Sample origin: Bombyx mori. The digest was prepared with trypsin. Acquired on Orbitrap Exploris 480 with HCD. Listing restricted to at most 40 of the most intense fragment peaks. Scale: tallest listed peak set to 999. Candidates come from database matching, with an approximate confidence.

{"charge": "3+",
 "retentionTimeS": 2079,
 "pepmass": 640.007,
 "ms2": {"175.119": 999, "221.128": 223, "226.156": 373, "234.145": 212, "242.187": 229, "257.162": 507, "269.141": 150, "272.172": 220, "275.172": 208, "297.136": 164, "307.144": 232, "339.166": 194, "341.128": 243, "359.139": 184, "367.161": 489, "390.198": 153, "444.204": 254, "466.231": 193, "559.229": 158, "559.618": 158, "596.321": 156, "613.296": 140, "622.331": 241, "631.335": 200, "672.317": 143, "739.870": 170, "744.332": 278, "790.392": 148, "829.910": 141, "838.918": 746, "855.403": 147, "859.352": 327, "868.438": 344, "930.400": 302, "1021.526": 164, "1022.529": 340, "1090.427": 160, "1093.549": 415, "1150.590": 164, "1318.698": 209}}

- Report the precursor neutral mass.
  1916.999 Da; that is (m/z − 1.00728) times 3.

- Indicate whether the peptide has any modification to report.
  Yes. Modification list: carbamidomethylation on C5 and carbamidomethylation on C15.

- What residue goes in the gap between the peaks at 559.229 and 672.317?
  Spacing 113.088 -> leucine or isoleucine (L/I), residue mass 113.084.

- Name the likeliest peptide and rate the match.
  LKPTC[Carbamidomethyl]PKPQPVIDHC[Carbamidomethyl]K, 99%

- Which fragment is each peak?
  y2 = 307.144, y3 = 444.204, y4 = 559.229, y5 = 672.317, y7 = 868.438, y9 = 1093.549, y11 = 1318.698, y12++ = 739.870, y13++ = 790.392, y14++ = 838.918, y14+++ = 559.618, b2 = 242.187, y14-H2O++ = 829.910, int(PTC[Carbamidomethyl]-H2O) = 341.128, int(PTC[Carbamidomethyl]) = 359.139